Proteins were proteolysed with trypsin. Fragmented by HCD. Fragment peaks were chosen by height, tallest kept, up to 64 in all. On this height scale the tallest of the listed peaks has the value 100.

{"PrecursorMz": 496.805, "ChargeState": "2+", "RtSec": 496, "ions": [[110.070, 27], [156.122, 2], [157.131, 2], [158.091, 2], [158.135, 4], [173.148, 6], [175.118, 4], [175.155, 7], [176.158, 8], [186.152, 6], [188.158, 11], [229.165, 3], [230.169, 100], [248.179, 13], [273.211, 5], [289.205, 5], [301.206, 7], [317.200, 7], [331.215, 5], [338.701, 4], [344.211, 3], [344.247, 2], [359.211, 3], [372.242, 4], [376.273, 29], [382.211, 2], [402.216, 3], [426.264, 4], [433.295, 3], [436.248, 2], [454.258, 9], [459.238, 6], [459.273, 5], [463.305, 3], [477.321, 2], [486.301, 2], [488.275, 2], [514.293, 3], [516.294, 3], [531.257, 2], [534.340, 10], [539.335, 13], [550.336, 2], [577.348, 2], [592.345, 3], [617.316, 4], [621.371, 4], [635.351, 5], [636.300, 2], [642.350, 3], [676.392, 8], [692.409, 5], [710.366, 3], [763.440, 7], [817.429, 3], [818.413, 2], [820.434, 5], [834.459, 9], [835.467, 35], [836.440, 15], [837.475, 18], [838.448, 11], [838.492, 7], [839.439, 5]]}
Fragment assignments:
y1	175.12
y4	534.34
y5	621.37
y6	692.41
b1	301.21
b2	372.24
b3	459.27
y1-NH3	158.09
a1	273.21
a2	344.25
intact tag	230.17
Candidates, best first:
1. [TMT6plex]-AASVFIR - 85%
2. another sequence or form - 15%
PTMs: a TMT 6/10/11-plex tag on the N-terminus | Formula: C43[13C]4H78N11[15N]O11 | Matched intensity: 30% | Bond coverage: 4 of 6 | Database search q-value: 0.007 | Observed mass: 991.595 Da